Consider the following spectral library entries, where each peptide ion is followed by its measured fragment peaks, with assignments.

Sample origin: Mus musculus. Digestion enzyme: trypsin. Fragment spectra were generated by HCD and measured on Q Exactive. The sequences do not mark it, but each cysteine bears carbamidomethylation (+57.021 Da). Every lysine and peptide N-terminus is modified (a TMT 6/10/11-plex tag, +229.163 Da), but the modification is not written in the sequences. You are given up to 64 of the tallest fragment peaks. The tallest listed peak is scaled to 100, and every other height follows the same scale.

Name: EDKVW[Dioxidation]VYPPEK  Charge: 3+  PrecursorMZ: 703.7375
110.072	36	?
120.081	9	?
136.076	13	Imm-Y
173.150	4	?
175.119	17	?
175.157	4	?
176.160	6	?
186.153	5	?
188.160	7	?
230.171	100	whole tag
248.181	4	?
273.213	5	?
301.690	14	y3^2
311.188	6	?
315.260	4	?
322.188	6	?
343.255	8	?
350.216	13	y4^2
359.213	5	b1
376.276	46	y1
386.239	4	?
400.238	6	?
415.251	5	?
416.254	7	b3^2
442.323	5	?
451.790	7	?
459.314	7	?
465.788	5	b4^2
474.241	23	b2
474.300	17	?
487.308	4	y2-18
505.319	10	y2
541.320	11	?
545.308	4	?
560.825	18	?
571.828	20	?
572.329	20	?
574.822	46	b5^2
602.373	36	y3
605.388	5	?
610.359	26	?
623.860	4	?
624.356	20	b6^2
645.307	4	?
660.708	16	?
661.042	28	?
662.409	16	?
682.050	7	?
682.381	12	?
687.379	4	?
691.890	15	?
692.392	16	?
699.425	52	y4
705.887	8	b7^2
706.391	9	b7^2+i
720.402	5	?
838.471	9	?
862.488	7	y5
911.995	4	?
912.496	11	?
945.006	4	?
970.496	11	?
977.537	4	?
1148.636	4	b5
Certainty: strong, 90%

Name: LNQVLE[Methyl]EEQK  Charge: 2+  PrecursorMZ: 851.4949
110.072	6	?
115.087	3	?
120.081	2	?
124.087	4	?
136.076	2	?
143.082	4	?
173.150	4	?
175.119	2	?
175.156	3	?
176.160	5	?
186.153	6	?
188.160	7	?
214.119	3	?
226.083	2	?
229.167	2	?
230.171	100	whole tag
243.109	3	int(NQ)
248.181	2	?
273.213	2	?
301.208	3	?
313.244	3	?
315.260	16	a1
342.179	2	int(NQV)
343.255	18	b1
359.251	1	y1-17
376.276	22	y1
393.235	2	?
429.303	3	a2
442.248	4	?
457.298	16	b2
470.759	3	?
474.326	7	?
486.323	2	y2-18
487.307	4	y2-17
504.335	11	y2
557.362	10	a3
585.357	24	b3
615.365	4	y3-18
619.361	2	?
633.377	10	y3
639.405	1	?
656.431	8	a4
684.424	15	b4
689.405	3	?
732.415	2	?
762.420	5	y4
797.508	8	b5
842.984	3	precursor-17^2
843.487	5	precursor-17^2+i
905.478	8	y5
940.568	5	b6
1018.564	9	y6
1069.608	5	b7
1117.631	4	y7
1198.655	2	b8
1199.655	3	?
1359.735	3	y9
1360.740	3	y9+i
1527.825	2	?
1544.854	4	?
1545.858	4	?
1546.863	5	?
Certainty: strong, 90%